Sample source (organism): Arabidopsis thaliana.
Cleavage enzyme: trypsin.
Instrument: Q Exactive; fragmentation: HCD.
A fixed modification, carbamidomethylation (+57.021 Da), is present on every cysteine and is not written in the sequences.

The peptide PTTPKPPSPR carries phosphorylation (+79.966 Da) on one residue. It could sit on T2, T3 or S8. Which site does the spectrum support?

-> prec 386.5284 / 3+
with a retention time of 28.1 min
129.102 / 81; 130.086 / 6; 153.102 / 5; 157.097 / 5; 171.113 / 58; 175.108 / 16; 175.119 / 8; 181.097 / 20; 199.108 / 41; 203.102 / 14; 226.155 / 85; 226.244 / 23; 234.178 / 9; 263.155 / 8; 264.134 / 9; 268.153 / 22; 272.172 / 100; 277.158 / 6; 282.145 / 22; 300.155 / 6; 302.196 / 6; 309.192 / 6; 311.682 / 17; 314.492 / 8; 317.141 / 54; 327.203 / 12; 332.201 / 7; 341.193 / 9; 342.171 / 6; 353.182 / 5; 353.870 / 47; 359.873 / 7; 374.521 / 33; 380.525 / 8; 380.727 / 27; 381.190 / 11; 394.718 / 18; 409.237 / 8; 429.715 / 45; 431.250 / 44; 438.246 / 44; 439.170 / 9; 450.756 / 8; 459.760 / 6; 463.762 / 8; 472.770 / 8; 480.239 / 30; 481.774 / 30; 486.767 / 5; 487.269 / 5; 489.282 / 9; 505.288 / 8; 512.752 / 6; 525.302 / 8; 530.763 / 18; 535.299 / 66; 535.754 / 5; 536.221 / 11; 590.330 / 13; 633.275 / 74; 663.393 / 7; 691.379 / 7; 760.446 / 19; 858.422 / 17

The site of modification is S8; the peptide is PTTPKPPS(ph)PR. The evidence from y5++ at 317.141, y7++ at 429.715 and y5 at 633.275 fits S8 and not T3. The ions y5++ at 317.141, y7++ at 429.715 and y5 at 633.275 fit S8 and not T2.

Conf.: almost certain
Peak identities: y1 +R = 175.119 | y2 +P = 272.172 | y3 +S(ph) = 439.170 | y4 +P = 536.221 | y5 +P = 633.275 | y5++ = 317.141 | y6++ +K = 381.190 | y7 +P = 858.422 | y7++ = 429.715 | y8++ +T = 480.239 | y9++ +T = 530.763 | b2 +PT = 199.108 | b3 +T = 300.155 | b5 +PK = 525.302 | b5++ = 263.155 | b6++ +P = 311.682 | y3-H3PO4 = 341.193 | y4-H3PO4 = 438.246 | y5-H3PO4 = 535.299 | y5-H3PO4++ = 268.153 | y6-H3PO4 = 663.393 | y6-H3PO4++ = 332.201 | y7-H3PO4 = 760.446 | y7-H3PO4++ = 380.727 | y8-H3PO4++ = 431.250 | y9-H3PO4++ = 481.774 | b2-H2O = 181.097 | b3-H2O = 282.145 | b8-H3PO4++ = 394.718 | a2 = 171.113 | precursor-H3PO4+++ = 353.870 | precursor-H2O+++ = 380.525 | internal TT-CO = 175.108 | internal TT = 203.102 | internal PK = 226.155 | internal TPK-H2O = 309.192 | internal TPK = 327.203